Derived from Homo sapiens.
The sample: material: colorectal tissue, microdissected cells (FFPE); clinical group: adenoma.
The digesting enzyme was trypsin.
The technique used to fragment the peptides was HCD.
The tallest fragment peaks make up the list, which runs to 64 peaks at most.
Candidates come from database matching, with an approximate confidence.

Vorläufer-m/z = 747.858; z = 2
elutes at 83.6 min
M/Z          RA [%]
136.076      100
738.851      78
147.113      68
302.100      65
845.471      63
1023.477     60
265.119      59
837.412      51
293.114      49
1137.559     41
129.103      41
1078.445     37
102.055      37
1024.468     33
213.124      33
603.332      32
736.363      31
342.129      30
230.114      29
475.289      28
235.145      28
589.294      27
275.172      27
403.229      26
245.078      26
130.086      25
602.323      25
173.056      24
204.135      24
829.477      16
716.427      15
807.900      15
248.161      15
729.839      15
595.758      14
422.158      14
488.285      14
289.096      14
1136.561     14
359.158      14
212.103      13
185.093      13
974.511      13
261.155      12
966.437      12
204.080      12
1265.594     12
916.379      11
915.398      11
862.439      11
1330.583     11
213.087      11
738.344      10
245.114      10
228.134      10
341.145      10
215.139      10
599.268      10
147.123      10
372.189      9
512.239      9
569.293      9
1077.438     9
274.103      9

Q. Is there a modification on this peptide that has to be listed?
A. No modifications to list.

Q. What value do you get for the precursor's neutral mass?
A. Mass (neutral) 1493.701 Da, computed as (m/z − 1.00728) × 2.

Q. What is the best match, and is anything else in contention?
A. QTELGETFGEAGQK [almost certain, 99%]

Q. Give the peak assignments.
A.
mz,ion
147.113,y1
275.172,y2
403.229,y4
589.294,y6
736.363,y7
837.412,y8
1023.477,y10
512.239,y10²⁺
1136.561,y11
1265.594,y12
230.114,b2
359.158,b3
129.103,y1-H2O
130.086,y1-NH3
212.103,b2-H2O
213.087,b2-NH3
341.145,b3-H2O
342.129,b3-NH3
1330.583,b13-H2O
738.851,precursor-H2O²⁺
102.055,imm. E

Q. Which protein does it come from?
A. Mediator of RNA polymerase II transcription subunit 13 (MED13, Q9UHV7), residues 1773 to 1786.